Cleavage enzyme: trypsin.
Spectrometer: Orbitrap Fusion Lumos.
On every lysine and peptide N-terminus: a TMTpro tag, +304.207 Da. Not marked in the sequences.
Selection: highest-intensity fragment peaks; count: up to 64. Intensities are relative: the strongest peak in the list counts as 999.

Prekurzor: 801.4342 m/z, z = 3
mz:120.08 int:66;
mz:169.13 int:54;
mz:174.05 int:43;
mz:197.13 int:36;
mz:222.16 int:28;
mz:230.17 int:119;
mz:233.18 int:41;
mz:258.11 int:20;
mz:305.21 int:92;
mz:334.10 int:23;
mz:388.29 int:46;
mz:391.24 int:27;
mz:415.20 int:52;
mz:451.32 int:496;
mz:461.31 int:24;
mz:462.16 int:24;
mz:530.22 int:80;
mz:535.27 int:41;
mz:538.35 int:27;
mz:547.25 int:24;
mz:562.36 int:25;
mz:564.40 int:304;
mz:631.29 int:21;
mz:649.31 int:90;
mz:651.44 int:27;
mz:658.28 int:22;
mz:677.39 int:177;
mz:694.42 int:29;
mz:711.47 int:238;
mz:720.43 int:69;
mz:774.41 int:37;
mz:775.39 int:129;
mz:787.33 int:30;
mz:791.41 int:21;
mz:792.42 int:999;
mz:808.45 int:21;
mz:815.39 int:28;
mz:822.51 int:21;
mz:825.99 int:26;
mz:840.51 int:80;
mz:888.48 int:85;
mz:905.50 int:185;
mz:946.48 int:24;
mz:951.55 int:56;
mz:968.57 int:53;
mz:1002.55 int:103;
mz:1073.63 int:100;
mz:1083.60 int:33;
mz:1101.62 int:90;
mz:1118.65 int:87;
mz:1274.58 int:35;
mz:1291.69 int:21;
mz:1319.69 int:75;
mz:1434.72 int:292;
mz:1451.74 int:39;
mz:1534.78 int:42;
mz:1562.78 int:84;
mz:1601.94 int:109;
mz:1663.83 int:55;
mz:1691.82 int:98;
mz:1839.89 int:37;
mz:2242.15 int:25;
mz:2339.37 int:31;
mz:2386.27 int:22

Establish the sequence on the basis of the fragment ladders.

The neutral mass calculated from the precursor m/z 801.4342 and charge 3+ is 2401.281 Da.

For the y series, read from the C-terminus and start from water plus a proton (19.018):
y1 451.32: +432.30 = K(+304.21)
y2 564.40: +113.08 = L/I
y3 711.47: +147.07 = F
y4 840.51: +129.04 = E
y5 968.57: +128.06 = Q
y6 1083.60: +115.03 = D
Mass difference, last y ion to MH+: 1318.69 = an open gap

b ions in order from the N-terminus, measured from a proton (1.007):
b1 461.31: +460.30 = R with the terminal +304.21
b3 677.39: +216.08 = a gap that could be C + L/I, or D + T, or E + S
b4 792.42: +115.03 = D
b5 905.50: +113.08 = L/I
b6 1002.55: +97.05 = P
b7 1101.62: +99.07 = V
b ion 1319.69: +218.07 = a gap that could be A + M(+15.99), or M + S
b ion 1434.72: +115.03 = D
b ion 1562.78: +128.06 = Q
b ion 1691.82: +129.04 = E
How far from the last b ion to MH+ minus water? 692.46 = an open gap

Putting the steps together: R<216.08>DLPV<218.07>DQEFLK. This is not a full sequence. L is written for L/I.

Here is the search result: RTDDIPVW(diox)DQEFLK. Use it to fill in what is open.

- TD: calculated 216.075, observed 216.08
- W(diox): calculated 218.069, observed 218.07
The peptide's calculated mass is 2401.277 Da.

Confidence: very likely, 90%
Assignments:
  120.08 immonium F
  169.13 int PV-28
  197.13 int PV
  258.11 int QE
  305.21 cleaved tag
  334.10 int W(diox)D
  415.20 int PVW(diox)
  451.32 y1
  461.31 b1
  462.16 int W(diox)DQ
  530.22 int PVW(diox)D
  564.40 y2
  658.28 int PVW(diox)DQ
  677.39 b3
  711.47 y3
  774.41 b4-18
  775.39 b4-17
  787.33 int PVW(diox)DQE
  792.42 b4
  822.51 y4-18
  840.51 y4
  888.48 b5-17
  905.50 b5
  951.55 y5-17
  968.57 y5
  1002.55 b6
  1073.63 a7
  1083.60 y6
  1101.62 b7
  1291.69 a8
  1319.69 b8
  1434.72 b9
  1534.78 a10
  1562.78 b10
  1663.83 a11
  1691.82 b11